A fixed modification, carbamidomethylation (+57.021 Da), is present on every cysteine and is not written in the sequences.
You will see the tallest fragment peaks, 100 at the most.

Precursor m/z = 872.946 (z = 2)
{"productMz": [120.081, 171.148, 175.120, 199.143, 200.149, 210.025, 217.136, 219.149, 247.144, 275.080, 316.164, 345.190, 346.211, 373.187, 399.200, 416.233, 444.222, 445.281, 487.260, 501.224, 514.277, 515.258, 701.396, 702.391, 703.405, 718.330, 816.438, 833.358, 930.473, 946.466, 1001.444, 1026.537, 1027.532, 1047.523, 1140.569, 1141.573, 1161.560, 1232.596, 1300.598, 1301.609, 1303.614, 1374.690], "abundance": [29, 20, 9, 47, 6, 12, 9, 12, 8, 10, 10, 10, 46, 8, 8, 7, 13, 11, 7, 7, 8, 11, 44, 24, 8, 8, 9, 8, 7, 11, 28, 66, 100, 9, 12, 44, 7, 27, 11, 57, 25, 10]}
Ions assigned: 120.081 (imm F), 171.148 (a_2), 175.120 (y_1), 199.143 (b_2), 346.211 (b_3), 445.281 (b_4), 701.396 (y_7), 1026.537 (y_10), 1140.569 (y_11), 1300.598 (y_12)
Best hit: VVFVCNPNNPTGTAVR (90%)
Chemical formula: C75H121N23O23S; Monoisotopic mass: 1743.8726 Da; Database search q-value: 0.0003; Protein: Aromatic amino acid aminotransferase (pat, A0A9R0NQJ1); Residues: 149-164; Taxon: Amycolatopsis mediterranei; Precursor neutral mass: 1743.877 Da

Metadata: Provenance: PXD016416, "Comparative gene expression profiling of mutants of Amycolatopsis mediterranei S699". Organism of origin: Amycolatopsis mediterranei S699. The sample: material: cells. Peptides were generated by digestion with trypsin. Data were collected on Q Exactive.